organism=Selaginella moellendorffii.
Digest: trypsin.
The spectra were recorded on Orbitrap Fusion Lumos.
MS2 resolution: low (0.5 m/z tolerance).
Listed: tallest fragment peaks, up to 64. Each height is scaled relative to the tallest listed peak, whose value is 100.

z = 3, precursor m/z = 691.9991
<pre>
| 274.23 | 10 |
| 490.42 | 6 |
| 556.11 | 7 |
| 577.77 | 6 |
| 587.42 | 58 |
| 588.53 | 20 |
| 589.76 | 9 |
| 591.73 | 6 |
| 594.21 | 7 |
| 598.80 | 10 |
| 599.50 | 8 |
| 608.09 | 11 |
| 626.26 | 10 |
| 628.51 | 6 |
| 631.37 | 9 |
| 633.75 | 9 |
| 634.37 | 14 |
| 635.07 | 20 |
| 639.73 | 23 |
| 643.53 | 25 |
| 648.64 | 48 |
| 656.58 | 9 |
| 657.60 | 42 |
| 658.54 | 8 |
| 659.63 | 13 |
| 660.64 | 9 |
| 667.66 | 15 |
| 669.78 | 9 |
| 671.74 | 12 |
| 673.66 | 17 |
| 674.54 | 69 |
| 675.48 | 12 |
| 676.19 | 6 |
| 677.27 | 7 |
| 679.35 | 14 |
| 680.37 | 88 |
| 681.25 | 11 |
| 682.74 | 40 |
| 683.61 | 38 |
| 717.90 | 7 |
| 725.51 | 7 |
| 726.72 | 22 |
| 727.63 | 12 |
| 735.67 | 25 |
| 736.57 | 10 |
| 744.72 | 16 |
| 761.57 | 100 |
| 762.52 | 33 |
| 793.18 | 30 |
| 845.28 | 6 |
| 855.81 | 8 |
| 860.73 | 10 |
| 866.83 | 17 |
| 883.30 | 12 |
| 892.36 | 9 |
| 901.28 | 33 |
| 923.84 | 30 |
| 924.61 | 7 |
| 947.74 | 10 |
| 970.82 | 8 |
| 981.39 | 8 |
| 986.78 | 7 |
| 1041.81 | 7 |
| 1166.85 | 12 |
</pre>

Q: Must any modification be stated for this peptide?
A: No, nothing to report.

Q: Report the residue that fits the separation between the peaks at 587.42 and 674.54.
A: It works out to 87.12, which fits serine (S) (residue mass 87.03).

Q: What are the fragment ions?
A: y2 (274.23), y5 (587.42), y6 (674.54), y7 (761.57), y8 (860.73), y9 (947.74), y13(2+) (667.66), y17(2+) (866.83), y18(2+) (923.84), y19(2+) (981.39), b12(2+) (608.09), b13(2+) (657.60), b15(2+) (744.72), b18(2+) (901.28), y6-H2O (656.58), b13-H2O(2+) or y19-H2O(3+) (648.64), y16(2+) or b16(2+) (793.18), y5 13C (588.53), y6 13C (675.48), y7 13C (762.52)

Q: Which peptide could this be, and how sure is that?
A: LDNFGGHPSTTSVSSPTDVR - 0.99

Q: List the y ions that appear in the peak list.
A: y2, y5, y6, y7, y8, y9, y13, y17, y18 and y19.

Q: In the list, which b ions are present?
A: b12, b13, b15 and b18.

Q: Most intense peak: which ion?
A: The identity of the m/z 761.57 peak is y7: the last 7 residues (SSPTDVR), charge 1+.